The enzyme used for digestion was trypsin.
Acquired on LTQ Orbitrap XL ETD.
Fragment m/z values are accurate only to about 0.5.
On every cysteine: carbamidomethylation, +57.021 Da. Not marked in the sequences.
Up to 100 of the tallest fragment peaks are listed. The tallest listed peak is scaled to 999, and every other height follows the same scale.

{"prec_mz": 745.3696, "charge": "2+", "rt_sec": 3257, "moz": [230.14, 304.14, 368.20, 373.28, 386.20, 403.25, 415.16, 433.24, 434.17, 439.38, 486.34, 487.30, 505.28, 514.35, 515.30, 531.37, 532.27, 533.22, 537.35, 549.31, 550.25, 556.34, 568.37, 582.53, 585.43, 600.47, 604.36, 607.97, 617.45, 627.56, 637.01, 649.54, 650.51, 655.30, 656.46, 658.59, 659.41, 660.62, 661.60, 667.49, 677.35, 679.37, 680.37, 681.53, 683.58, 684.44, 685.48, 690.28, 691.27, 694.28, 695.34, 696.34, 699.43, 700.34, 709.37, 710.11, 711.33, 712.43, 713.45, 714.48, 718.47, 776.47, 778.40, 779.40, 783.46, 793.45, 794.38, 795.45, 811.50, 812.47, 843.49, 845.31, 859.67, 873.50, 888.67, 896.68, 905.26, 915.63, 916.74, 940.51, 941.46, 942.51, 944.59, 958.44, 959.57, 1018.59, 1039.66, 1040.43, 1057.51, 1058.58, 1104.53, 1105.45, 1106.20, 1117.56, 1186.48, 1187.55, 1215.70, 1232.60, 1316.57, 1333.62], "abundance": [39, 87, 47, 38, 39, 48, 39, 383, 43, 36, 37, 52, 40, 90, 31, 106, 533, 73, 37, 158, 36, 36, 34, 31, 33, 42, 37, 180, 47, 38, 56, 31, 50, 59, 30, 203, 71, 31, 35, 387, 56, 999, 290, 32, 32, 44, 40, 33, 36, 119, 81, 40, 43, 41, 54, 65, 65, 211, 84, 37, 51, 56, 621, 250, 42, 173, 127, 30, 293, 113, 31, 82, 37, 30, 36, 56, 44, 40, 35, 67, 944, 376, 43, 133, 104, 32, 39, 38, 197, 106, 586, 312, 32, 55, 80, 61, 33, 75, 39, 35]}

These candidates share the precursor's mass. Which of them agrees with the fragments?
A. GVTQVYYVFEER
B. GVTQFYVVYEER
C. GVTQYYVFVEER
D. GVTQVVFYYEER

Answer C: GVTQYYVFVEER.

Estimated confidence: 99%
Ion assignments: 230.14 is a_3 | 304.14 is y_2 | 368.20 is b_4-H2O | 386.20 is b_4 | 415.16 is y_3-H2O | 433.24 is y_3 | 434.17 is y_3 M+1 | 514.35 is y_4-H2O | 531.37 is b_5-H2O | 532.27 is y_4 | 533.22 is y_4 M+1 | 549.31 is b_5 | 550.25 is b_5 M+1 | 607.97 is y_9-H2O(2+) | 667.49 is y_10(2+) | 679.37 is y_5 | 680.37 is y_5 M+1 | 694.28 is b_6-H2O | 712.43 is b_6 | 713.45 is b_6 M+1 | 778.40 is y_6 | 779.40 is y_6 M+1 | 793.45 is b_7-H2O | 811.50 is b_7 | 812.47 is b_7 M+1 | 940.51 is b_8-H2O | 941.46 is y_7 | 942.51 is y_7 M+1 | 958.44 is b_8 | 959.57 is b_8 M+1 | 1057.51 is b_9 | 1058.58 is b_9 M+1 | 1104.53 is y_8 | 1105.45 is y_8 M+1 | 1186.48 is b_10 | 1187.55 is b_10 M+1 | 1232.60 is y_9 | 1316.57 is y_10-NH3 | 1333.62 is y_10